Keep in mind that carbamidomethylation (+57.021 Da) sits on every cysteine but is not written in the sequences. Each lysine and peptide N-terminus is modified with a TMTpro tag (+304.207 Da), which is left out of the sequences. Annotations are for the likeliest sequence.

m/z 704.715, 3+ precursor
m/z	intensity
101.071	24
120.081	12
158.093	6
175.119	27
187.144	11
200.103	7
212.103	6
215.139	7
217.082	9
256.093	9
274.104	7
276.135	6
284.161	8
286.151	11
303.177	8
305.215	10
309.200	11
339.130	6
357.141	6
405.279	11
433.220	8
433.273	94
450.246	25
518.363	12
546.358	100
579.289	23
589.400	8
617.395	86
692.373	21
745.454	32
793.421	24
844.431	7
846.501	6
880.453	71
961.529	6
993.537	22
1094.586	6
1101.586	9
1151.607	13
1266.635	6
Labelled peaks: y1 +R at 175.119 | y2 +Q at 303.177 | y3 +F at 450.246 | y4 +E at 579.289 | y5 +L at 692.373 | y6 +T at 793.421 | y7 +S at 880.453 | y8 +L at 993.537 | y9 +T at 1094.586 | y10 +G at 1151.607 | y11 +D at 1266.635 | b1 +Q at 433.273 | b2 +L at 546.358 | b3 +A at 617.395 | b4 +Q at 745.454 | b5 +T at 846.501 | b6 +D at 961.529 | y1-NH3 at 158.093 | y2-NH3 at 286.151 | y3-NH3 at 433.220 | b8-H2O at 1101.586 | a1 at 405.279 | a2 at 518.363 | a3 at 589.400 | internal TL-CO at 187.144 | internal AQ at 200.103 | internal TL at 215.139 | internal TD at 217.082 | internal TDG-H2O at 256.093 | internal TDG at 274.104 | internal FQ at 276.135 | imm(Q) at 101.071 | imm(F) at 120.081 | cleaved tag at 305.215
Possible peptides:
  QLAQTDGTLSTLEFQR, 99%
Molecular formula: C85[13C]7H151N23[15N]2O31
Monoisotopic mass: 2111.1183 Da
Share of listed intensity explained: 94%
Bond coverage: 15 of 15
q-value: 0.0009
Source protein: Charged multivesicular body protein 4a (CHMP4A, Q9BY43)

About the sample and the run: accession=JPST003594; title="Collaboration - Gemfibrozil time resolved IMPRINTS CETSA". The biological material was derived from Homo sapiens. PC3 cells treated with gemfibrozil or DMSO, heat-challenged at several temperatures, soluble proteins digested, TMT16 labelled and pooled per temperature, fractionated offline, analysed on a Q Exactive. Recorded for this sample: strain: PC3; fraction: 7. Cleaved with trypsin. Note that the data were acquired on Q Exactive with HCD fragmentation.